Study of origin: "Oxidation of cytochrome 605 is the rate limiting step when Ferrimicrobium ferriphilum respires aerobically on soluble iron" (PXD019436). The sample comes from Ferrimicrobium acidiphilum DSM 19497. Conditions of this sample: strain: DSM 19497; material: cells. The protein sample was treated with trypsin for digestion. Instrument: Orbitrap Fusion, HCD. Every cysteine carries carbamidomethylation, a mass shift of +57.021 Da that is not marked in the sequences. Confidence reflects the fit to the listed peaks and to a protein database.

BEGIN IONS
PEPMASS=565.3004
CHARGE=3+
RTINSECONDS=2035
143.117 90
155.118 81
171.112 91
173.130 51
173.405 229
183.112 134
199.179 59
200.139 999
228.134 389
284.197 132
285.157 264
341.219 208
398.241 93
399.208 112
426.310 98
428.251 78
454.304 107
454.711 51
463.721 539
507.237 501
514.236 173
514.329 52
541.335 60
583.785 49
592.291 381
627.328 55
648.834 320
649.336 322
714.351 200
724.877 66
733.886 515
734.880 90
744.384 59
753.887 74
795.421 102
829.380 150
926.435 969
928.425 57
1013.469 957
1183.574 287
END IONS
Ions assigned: y3 at 399.208 | y4 at 514.236 | y5 at 627.328 | y6 at 714.351 | y7 at 829.380 | y8 at 926.435 | y8²⁺ at 463.721 | y9 at 1013.469 | y9²⁺ at 507.237 | y11 at 1183.574 | y11²⁺ at 592.291 | y12²⁺ at 648.834 | y14²⁺ at 733.886 | b2 at 228.134 | b3 at 285.157 | b4 at 398.241 | y14-H2O²⁺ at 724.877 | a2 at 200.139 | internal-IG-CO at 143.117 | internal-IG at 171.112 | internal-IGL at 284.197 | internal-GLLG at 341.219 | y12²⁺+i at 649.336
Best candidate: NIGLLGISPDSIDSHR
Reliability: very high
Chemical formula: C72H120N22O25; Monoisotopic mass: 1692.8795 Da; Precursor error: -0.1 ppm; Intensity explained: 84%; Backbone bonds with an ion: 11 of 15; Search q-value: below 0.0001; Species: Ferrimicrobium acidiphilum; Cleavage: one end was not made by the enzyme